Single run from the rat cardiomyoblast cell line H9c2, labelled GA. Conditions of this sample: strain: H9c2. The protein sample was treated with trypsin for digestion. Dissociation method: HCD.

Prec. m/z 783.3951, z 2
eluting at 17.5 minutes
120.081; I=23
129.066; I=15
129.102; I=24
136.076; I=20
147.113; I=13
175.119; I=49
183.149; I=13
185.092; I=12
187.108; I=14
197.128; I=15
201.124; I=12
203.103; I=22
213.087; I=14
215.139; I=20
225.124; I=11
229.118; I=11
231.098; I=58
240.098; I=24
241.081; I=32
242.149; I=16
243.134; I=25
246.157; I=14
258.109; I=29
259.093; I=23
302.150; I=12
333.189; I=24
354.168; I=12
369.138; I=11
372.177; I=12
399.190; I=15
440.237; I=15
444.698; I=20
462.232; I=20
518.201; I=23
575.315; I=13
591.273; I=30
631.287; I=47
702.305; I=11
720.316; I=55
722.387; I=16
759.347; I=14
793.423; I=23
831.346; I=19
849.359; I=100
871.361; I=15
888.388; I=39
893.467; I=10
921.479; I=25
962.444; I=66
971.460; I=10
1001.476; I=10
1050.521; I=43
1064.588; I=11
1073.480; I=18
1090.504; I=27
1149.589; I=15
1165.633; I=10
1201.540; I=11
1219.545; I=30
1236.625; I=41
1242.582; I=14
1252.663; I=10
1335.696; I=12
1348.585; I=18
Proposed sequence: TEVSVEQAFGELTR
Confidence in the match: 0.99
Bond coverage: 9 of 13
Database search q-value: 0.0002
Precursor neutral mass: 1564.776 Da
Residues whose order the peaks leave open: T1-E2, G10-T13
Assignments: 231.10 -> b2, 175.12 -> y1, 1050.52 -> y9, 1236.63 -> y11, 921.48 -> y8, 793.42 -> y7, 120.08 -> Imm-F, 203.10 -> a2, 722.39 -> y6, 1149.59 -> y10, 399.19 -> b4-H2O, 213.09 -> b2-H2O, 575.32 -> y5, 1335.70 -> y12
Likely co-fragmented peptide: M[Oxidation]QQNIQELEEQLEEEESAR [z=3] - 246.16 -> y2, 333.19 -> y3, 462.23 -> y4, 518.20 -> b4, 591.27 -> y5, 631.29 -> b5, 720.32 -> y6, 759.35 -> b6, 849.36 -> y7, 888.39 -> b7, 962.44 -> y8, 1001.48 -> b8, 1090.50 -> y9, 1219.55 -> y10, 1348.59 -> y11